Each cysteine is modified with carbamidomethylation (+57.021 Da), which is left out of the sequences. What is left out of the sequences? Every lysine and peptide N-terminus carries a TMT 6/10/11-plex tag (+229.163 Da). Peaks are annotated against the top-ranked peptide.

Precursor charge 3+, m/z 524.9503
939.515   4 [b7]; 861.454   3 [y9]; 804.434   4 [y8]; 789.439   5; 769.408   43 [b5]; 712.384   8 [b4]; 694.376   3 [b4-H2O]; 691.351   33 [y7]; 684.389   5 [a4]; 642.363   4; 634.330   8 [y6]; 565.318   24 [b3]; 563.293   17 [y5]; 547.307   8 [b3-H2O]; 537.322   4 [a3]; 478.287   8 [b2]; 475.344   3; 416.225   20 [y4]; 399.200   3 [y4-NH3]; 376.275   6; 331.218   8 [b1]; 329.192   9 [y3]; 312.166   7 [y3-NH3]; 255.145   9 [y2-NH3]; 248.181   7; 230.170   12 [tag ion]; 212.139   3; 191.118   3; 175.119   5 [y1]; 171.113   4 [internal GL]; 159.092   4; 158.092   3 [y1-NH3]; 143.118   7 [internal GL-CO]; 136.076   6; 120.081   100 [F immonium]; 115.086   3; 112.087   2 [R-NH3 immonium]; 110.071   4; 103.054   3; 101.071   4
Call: TFSFGLGAFSGPR 99%
PTMs: only the fixed ones; Chemical formula: C71[13C]4H110N17[15N]O19; Calculated mass: 1571.8299 Da; Matched intensity: 87%; Cleavages seen: 11 of 12

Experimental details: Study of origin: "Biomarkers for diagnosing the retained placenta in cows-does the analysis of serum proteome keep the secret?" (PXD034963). Sample organism: Bos taurus. The study asked whether the serum proteome of dairy cows reveals biomarkers of retained placenta. Serum collected 12-24 h after calving from 9 cows with retained placenta and 6 with physiologic puerperium was compared by TMT-labelled LC-MS/MS, with each run holding five samples plus a pooled internal standard. Recorded for this sample: material: serum; time: 12-24 h after calving; mixed groups: retained placenta and physiologic puerperium samples plus pooled internal standard. The enzyme used for digestion was trypsin. The data come from Q Exactive.